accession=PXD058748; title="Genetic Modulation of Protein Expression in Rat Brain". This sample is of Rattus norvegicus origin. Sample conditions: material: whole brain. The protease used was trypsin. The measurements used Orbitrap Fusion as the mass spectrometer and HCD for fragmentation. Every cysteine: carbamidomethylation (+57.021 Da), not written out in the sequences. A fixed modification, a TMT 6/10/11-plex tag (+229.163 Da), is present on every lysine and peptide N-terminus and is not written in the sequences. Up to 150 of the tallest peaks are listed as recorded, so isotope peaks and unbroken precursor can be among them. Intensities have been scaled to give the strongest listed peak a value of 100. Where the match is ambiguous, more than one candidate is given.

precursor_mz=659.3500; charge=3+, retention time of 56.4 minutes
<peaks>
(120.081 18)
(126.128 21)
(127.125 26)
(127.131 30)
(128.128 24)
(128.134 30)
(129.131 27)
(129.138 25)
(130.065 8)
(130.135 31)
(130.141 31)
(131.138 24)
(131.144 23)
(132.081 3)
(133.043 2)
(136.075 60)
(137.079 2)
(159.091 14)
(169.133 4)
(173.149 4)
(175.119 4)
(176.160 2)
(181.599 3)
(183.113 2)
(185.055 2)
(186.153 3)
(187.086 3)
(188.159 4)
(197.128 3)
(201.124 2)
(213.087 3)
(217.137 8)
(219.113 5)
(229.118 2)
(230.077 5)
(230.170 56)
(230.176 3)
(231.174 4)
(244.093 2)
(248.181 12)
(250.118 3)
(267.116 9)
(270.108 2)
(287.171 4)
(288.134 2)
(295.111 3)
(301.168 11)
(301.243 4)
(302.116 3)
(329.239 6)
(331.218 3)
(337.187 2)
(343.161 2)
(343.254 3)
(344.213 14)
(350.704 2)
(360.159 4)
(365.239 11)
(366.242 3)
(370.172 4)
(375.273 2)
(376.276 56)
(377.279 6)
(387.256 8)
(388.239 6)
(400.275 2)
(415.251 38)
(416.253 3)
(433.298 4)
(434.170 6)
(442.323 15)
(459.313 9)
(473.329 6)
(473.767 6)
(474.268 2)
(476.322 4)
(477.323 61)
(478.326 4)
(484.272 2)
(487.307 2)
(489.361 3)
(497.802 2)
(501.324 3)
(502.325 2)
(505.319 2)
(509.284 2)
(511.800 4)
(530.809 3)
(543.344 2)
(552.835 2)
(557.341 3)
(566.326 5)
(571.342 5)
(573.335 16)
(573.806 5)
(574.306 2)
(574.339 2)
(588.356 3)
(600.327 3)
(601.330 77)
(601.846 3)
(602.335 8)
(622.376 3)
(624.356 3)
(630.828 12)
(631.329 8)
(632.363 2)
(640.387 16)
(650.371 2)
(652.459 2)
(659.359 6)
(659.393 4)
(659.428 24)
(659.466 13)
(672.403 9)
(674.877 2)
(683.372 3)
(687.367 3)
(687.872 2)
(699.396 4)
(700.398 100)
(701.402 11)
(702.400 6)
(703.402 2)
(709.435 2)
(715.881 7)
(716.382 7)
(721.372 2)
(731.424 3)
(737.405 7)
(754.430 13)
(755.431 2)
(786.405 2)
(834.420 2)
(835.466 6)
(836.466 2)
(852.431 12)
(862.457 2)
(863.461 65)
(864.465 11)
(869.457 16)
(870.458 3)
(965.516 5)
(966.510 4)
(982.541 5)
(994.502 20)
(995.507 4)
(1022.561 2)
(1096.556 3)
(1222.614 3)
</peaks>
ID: NAWVYMLDNYTK - 99%
PTMs: only the fixed ones; Chemical formula: C86[13C]8H140N18[15N]2O24S; Calculated mass: 1975.0279 Da; Precursor mass error: +0.1 ppm; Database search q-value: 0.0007; From protein: Methylsterol monooxygenase 1 (Msmo1, O35532); Location: 35-46; Organism: Rattus norvegicus; Observed mass: 1975.028 Da; Order not shown by the fragments: none
Peak annotations: 700.398 -> b4 | 601.330 -> b3 | 863.461 -> b5 | 477.323 -> y2 | 136.075 -> immonium Y | 230.170 -> cleaved tag | 376.276 -> y1 | 415.251 -> b2 | 130.141 -> tag reporter | 130.135 -> tag reporter | 127.131 -> tag reporter | 128.134 -> tag reporter | 129.131 -> tag reporter | 127.125 -> tag reporter | 129.138 -> tag reporter | 128.128 -> tag reporter | 131.138 -> tag reporter | 131.144 -> tag reporter | 126.128 -> tag reporter | 994.502 -> b6 | 869.457 -> y5 | 573.335 -> a3 | 640.387 -> y3 | 159.091 -> immonium W | 344.213 -> b1 | 754.430 -> y4 | 852.431 -> y5-NH3 | 701.402 -> b4 13C | 864.465 -> b5 13C | 459.313 -> y2-H2O | 267.116 -> int YM-CO | 672.403 -> a4 | 602.335 -> b3 13C | 387.256 -> a2 | 737.405 -> y4-NH3 | 835.466 -> a5 | 702.400 -> b4 13C2 | 377.279 -> y1 13C | 982.541 -> y6 | 965.516 -> y6-NH3 | 230.077 -> int DN | 966.510 -> a6 | 360.159 -> int MLD | 995.507 -> b6 13C | 478.326 -> y2 13C | 231.174 -> cleaved tag 13C | 295.111 -> int YM | 622.376 -> y3-H2O | 416.253 -> b2 13C | 683.372 -> b4-NH3 | 870.458 -> y5 13C | 1222.614 -> b8 | 1096.556 -> y7-NH3 | 703.402 -> b4 13C3 | 229.118 -> int LD | 201.124 -> int LD-CO | 755.431 -> y4 13C | 574.339 -> a3 13C | 343.161 -> int LDN | 836.466 -> a5 13C | 137.079 -> immonium Y 13C